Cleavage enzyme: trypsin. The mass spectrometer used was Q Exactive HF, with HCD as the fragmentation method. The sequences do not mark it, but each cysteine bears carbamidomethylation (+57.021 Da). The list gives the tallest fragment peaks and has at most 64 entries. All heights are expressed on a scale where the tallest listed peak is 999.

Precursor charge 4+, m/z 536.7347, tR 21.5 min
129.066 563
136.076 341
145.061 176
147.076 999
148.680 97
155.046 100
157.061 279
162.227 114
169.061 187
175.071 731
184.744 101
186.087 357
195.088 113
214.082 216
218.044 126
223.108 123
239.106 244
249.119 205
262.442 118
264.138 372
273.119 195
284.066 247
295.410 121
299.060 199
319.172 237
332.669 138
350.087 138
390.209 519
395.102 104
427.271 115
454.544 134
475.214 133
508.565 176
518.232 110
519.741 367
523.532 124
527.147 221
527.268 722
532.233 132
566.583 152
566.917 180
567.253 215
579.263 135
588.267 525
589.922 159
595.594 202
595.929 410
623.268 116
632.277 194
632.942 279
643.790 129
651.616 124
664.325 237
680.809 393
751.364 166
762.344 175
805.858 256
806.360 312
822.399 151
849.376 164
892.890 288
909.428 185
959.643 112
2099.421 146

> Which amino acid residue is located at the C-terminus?
The residue is arginine (R).

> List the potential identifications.
SSGQSSSYGQHESASHHASGR (99%)

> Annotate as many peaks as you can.
mz,ion
136.08,imm(Y)
145.06,SG internal
147.08,a2
157.06,b2-H2O
175.07,b2
186.09,GQ internal
214.08,b3-H2O
264.14,y5++
273.12,SGQ internal
319.17,y3
332.67,y6++
390.21,y4
508.57,y14+++
519.74,y10++
527.27,y5
532.23,precursor-H2O++++
566.58,y16+++
566.92,y16+++ M+1
567.25,y16+++ M+2
579.26,y11-H2O++
588.27,y11++
595.59,y17+++
595.93,y17+++ M+1
643.79,y12-NH3++
664.33,y6
680.81,y13++
751.36,y7
762.34,y14++
805.86,y15++
806.36,y15++ M+1
822.40,y8
849.38,y16++
892.89,y17++
909.43,y9

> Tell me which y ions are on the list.
y3, y4, y5, y6, y7, y8, y9, y10, y11, y13, y14, y15, y16 and y17.